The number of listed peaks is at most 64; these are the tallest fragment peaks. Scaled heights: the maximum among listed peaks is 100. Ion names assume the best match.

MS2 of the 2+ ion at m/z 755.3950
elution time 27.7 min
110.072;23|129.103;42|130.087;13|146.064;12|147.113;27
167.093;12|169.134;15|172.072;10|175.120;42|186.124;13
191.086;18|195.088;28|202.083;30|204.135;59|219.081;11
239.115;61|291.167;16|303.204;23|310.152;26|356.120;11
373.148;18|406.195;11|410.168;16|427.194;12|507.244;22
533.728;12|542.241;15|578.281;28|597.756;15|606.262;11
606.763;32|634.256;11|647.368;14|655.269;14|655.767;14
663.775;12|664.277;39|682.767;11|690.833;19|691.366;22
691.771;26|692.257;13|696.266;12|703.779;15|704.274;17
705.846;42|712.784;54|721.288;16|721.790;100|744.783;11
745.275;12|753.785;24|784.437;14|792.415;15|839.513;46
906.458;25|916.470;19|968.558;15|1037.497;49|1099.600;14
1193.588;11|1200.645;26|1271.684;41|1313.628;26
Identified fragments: 239.115 b2 | 839.513 y8 | 175.120 y1 | 1271.684 y12 | 1200.645 y11 | 310.152 b3 | 110.072 H immonium | 542.241 b5 | 968.558 y9 | 1099.600 y10
Hits:
1. THATMEPVVIAANR (45%)
2. THATMEPVVLAANR (45%)
Apparently also in the isolation window: SNNGVMNTLATDGSK, 2+, precursor 754.86. Ions: 147.113 y1 | 202.083 b2 | 291.167 y3 | 373.148 b4 | 406.195 y4 | 507.244 y5 | 578.281 y6 | 691.366 y7 | 792.415 y8 | 906.458 y9 | 1037.497 y10 | 1193.588 y12

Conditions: Enzymatic digestion was performed using trypsin. The spectra were recorded with HCD fragmentation.